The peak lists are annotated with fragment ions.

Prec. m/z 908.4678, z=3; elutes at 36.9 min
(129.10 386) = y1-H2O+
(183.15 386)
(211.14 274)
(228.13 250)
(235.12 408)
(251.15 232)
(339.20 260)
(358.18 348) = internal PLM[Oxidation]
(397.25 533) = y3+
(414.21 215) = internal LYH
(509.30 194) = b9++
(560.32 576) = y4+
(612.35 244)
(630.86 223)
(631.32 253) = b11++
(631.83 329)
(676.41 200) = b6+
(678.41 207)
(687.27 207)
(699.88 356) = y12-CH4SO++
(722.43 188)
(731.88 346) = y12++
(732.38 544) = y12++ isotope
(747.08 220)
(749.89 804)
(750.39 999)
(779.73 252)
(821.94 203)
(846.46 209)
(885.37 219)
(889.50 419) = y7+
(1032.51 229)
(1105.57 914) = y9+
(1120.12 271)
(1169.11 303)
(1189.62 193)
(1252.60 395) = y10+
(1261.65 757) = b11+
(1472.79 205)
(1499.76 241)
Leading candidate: KTPHLVNLNEDPLM[Oxidation]SECLLYHIK [probable, 90%]
Elemental formula: C121H195N31O36S2
Calculated monoisotopic mass: 2722.3822 Da
Precursor error: -0.2 ppm
Bond coverage: 8 of 22
Protein's organism: Homo sapiens
Residues whose order the peaks leave open: K1-V6, N7-N9, E10-D11, P12-L13, S15-E16, C17-L19, H21-K23

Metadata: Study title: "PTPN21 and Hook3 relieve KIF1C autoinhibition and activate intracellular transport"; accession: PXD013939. The biological source of the sample is Homo sapiens. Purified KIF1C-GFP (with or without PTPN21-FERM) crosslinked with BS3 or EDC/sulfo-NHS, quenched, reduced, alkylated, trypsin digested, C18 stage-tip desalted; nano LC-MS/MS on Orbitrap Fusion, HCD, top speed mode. Sample conditions: material: purified recombinant KIF1C-GFP; treatment: none (KIF1C alone); salt: 150 mM NaCl. The digesting enzyme was trypsin. Measured on Orbitrap Fusion.